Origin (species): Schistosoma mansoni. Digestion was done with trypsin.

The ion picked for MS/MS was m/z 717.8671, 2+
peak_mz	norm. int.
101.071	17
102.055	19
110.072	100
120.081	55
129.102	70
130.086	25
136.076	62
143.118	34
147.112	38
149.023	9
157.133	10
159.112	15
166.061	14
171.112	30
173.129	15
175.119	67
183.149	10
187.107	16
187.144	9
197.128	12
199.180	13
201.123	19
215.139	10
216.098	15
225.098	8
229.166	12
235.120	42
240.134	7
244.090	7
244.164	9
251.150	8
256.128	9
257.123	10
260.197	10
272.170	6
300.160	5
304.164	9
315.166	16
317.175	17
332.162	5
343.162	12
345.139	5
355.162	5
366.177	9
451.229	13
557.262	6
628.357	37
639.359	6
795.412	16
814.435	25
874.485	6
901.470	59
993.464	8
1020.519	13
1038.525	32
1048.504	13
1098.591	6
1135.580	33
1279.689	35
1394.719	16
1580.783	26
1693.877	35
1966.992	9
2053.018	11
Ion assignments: y_1 +R = 175.119 | y_5 = 628.357 | y_6 +W = 814.435 | y_7 +S = 901.470 | y_8 +H = 1038.525 | y_9 +P = 1135.580 | b_2 +AV = 171.112 | y_8-H2O = 1020.519 | a_2 = 143.118 | imm. E = 102.055 | imm. H = 110.072
Top candidate: AVEPHSWPWAVR, probability 99%
Elemental formula: C68H95N19O16; Calculated monoisotopic mass: 1433.7204 Da; Error: -0.5 ppm; Matched intensity: 35%; Cleavages seen: 7 of 11; Measured neutral mass: 1433.720 Da; Order taken from the database: A1-V2, P8-V11